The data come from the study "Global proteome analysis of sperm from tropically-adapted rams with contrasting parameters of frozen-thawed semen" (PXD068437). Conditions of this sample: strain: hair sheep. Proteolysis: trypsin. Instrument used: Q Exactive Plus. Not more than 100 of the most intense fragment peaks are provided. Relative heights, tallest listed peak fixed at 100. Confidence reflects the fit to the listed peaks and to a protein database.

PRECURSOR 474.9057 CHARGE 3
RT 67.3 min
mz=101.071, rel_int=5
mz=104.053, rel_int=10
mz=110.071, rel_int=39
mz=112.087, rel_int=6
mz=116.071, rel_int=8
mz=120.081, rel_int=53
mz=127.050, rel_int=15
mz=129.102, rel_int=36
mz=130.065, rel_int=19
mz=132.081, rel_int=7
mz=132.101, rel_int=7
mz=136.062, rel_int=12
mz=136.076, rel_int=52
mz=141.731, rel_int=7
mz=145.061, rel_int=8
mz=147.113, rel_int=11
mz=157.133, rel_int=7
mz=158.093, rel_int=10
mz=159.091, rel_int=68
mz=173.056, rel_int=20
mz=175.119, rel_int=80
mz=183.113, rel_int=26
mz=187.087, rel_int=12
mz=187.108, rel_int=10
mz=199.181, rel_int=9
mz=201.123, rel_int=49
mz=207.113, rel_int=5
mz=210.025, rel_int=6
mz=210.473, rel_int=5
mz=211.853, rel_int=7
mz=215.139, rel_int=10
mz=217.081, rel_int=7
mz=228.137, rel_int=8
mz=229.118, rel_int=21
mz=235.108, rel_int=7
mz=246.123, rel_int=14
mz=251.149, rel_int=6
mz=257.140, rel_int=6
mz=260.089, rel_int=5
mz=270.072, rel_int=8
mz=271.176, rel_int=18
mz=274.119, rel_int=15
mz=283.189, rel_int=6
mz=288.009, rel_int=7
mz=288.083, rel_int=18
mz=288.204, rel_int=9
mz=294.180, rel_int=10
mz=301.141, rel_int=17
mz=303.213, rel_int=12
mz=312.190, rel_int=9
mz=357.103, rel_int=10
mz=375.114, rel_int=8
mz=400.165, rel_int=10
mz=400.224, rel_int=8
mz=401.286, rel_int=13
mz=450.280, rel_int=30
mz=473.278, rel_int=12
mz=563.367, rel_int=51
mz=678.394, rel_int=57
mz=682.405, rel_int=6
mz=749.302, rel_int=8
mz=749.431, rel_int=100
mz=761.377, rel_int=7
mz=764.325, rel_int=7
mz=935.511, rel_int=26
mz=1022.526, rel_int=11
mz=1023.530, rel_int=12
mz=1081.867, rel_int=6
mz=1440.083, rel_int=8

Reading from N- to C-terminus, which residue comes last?
Arginine, symbol R.

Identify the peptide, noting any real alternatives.
- LDGDSWADIFKR (confidence 0.99)

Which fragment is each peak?
749.431 [y6]; 175.119 [y1]; 159.091 [Imm-W]; 678.394 [y5]; 120.081 [Imm-F]; 563.367 [y4]; 201.123 [a2]; 450.280 [y3]; 935.511 [y7]; 229.118 [b2]; 173.056 [int DG]; 288.083 [int DGD]; 274.119 [int SW]; 246.123 [int SW-CO]; 303.213 [y2]; 158.093 [y1-NH3]; 375.114 [int DGDS]; 145.061 [int DG-CO]; 112.087 [Imm-R-NH3]; 260.089 [int GDS]